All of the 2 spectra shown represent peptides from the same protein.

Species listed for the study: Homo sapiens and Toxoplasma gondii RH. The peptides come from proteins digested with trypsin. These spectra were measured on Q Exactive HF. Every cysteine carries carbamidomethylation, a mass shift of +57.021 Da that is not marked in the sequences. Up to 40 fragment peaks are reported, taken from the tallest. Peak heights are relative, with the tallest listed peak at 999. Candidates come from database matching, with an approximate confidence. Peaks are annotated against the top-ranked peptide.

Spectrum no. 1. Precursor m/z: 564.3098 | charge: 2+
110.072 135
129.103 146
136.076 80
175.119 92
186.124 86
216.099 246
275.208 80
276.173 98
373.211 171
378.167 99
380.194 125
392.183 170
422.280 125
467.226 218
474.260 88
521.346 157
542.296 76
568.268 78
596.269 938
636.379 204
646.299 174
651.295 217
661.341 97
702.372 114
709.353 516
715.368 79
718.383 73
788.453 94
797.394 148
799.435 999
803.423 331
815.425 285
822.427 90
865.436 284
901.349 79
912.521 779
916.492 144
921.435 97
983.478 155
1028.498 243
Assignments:
129.103  y1-18
136.076  imm. Y
216.099  b2
275.208  y2
378.167  internal YDV
392.183  internal IYD
422.280  y3
521.346  y4
636.379  y5
799.435  y6
912.521  y7
Leading candidate: SQIYDVFKK, probability 99%

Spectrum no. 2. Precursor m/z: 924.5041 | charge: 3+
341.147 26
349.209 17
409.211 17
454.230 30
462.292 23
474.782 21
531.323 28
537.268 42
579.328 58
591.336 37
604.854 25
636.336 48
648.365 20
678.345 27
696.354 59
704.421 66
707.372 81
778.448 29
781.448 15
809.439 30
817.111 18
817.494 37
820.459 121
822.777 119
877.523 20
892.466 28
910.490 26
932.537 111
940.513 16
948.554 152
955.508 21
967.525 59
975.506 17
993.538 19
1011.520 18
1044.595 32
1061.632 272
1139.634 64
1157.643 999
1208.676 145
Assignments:
341.147  internal PQD
349.209  y3
409.211  internal PPDV
454.230  internal PQDI
462.292  y4
474.782  b9^2
531.323  b10^2
537.268  internal PPDVQ
579.328  y10^2
591.336  y5
604.854  b11^2
636.336  internal PPDVQV
648.365  b12^2
696.354  internal PQDILE
704.421  y6
778.448  b7
817.494  y7
877.523  b8
932.537  y8
948.554  b9
1044.595  b10-17
1061.632  b10
1139.634  y10-18
1157.643  y10
Leading candidate: KLPPDVQVALFSATM(ox)PQDILELTTK, probability 99%

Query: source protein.
RNA helicase (BN1205_001330, A0A0F7VFL4, Toxoplasma gondii).

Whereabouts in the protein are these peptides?
SQIYDVFKK (200-208), KLPPDVQVALFSATMPQDILELTTK (208-232).

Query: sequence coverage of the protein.
33 of its 412 residues (8%).